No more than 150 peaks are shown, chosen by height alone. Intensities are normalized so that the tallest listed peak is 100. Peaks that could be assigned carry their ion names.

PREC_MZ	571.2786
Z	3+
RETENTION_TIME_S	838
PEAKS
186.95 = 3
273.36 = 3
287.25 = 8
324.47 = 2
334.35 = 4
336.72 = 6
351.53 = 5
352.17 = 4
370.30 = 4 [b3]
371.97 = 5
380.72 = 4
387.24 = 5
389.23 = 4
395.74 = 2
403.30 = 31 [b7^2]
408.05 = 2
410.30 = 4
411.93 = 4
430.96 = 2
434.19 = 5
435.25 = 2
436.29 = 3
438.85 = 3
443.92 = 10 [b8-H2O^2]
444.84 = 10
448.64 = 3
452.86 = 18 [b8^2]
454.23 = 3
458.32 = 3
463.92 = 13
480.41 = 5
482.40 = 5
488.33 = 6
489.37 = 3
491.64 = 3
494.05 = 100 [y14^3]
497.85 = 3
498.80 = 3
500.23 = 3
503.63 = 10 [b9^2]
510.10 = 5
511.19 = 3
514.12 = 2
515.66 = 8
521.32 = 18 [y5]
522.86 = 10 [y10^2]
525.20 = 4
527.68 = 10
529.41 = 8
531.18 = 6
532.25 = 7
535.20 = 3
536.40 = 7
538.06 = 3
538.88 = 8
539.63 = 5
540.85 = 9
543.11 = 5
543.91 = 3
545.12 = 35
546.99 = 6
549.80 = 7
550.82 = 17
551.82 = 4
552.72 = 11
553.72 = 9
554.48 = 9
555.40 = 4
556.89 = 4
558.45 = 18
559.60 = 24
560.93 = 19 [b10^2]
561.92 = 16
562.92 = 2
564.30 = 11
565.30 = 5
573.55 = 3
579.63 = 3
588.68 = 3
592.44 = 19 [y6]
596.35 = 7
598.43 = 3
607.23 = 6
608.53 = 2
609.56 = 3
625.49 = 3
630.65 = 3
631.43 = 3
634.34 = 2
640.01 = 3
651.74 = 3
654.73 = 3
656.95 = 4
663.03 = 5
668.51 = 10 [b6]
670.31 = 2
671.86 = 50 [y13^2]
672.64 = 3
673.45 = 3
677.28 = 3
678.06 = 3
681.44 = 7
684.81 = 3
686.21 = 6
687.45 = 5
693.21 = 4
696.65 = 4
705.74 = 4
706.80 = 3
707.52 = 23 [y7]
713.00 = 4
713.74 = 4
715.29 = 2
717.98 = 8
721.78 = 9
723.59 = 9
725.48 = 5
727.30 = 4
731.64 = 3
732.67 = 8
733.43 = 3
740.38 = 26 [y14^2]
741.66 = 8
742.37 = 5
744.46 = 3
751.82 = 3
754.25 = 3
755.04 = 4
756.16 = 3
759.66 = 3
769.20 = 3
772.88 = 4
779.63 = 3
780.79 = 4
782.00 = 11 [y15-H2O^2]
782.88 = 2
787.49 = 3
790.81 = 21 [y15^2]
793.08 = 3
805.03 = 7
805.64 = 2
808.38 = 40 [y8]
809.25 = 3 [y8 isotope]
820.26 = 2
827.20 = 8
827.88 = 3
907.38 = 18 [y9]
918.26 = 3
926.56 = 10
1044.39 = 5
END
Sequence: MTHGQIHVTDASTASR (99%)
Molecular formula: C69H114N24O25S
Bond coverage: 9 of 15
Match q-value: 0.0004
Organism: Anaerotignum neopropionicum
Measured neutral mass: 1710.814 Da

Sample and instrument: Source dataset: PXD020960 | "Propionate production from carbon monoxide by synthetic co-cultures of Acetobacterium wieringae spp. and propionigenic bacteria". The study's record names Acetobacterium wieringae and Anaerotignum neopropionicum DSM 3847. Conditions of this sample: strain: Acetobacterium wieringae strain JM + Anaerotignum neopropionicum DSM 3847; material: cell pellet; treatment: carbon monoxide with 20 mM acetate; medium: basal medium with 1 mM formate, 0.1 g/L yeast extract, 20 mM acetate, CO/N2/CO2 (50:30:20) headspace; time: day 15; extract: SDS lysate, in-gel trypsin digest; fraction: gel slice 2. Enzyme used for proteolysis: trypsin. Measured on LTQ Orbitrap (CID). Fragment tolerance: 0.5 m/z.